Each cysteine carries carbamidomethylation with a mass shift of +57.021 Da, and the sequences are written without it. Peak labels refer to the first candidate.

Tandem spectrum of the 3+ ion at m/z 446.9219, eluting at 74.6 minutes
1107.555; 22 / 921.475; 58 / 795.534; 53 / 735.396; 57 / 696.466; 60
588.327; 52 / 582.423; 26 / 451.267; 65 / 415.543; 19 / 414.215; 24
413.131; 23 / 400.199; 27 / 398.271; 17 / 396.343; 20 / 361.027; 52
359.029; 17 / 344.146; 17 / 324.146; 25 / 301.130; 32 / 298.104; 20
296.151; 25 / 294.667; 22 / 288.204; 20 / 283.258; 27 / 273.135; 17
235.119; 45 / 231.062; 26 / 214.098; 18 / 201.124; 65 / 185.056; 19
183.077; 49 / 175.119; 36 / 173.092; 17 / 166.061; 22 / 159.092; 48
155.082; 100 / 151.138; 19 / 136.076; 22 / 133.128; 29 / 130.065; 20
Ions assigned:
mz,ion
151.138,y1 +K[Label:2H(4)]
283.258,y2 +K[Label:2H(4)]
396.343,y3 +L
582.423,y4 +W
696.466,y5 +N
795.534,y6 +V
398.271,y6(2+)
133.128,y1-H2O
183.077,b2-H2O
298.104,b3-H2O
413.131,b4-H2O
173.092,a2
344.146,int DDI
400.199,int VNW
414.215,int NWL
159.092,immonium W
Proposed peptide: EADDIVNWLK[Label:2H(4)]K[Label:2H(4)]
Estimated probability: 0.99
Monoisotopic mass: 1337.7431 Da
Share of listed intensity explained: 36%
Bond coverage: 6 of 10
From protein: Protein disulfide-isomerase (P4HB, P07237)
Position in protein: 121-131
Species: Homo sapiens
Observed mass: 1337.744 Da

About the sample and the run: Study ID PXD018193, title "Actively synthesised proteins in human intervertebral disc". The specimen is from Homo sapiens. Conditions of this sample: material: nucleus pulposus; clinical group: adolescent idiopathic scoliosis (young, non-degenerated); treatment: ex vivo explant culture with heavy arginine and lysine in hypoxia (1% oxygen); time: 7 days; medium: arginine- and lysine-free alpha-MEM with 10% dialysed FBS, Arg6 and Lys4. The protease here was trypsin. Measured on Orbitrap Fusion Lumos (HCD).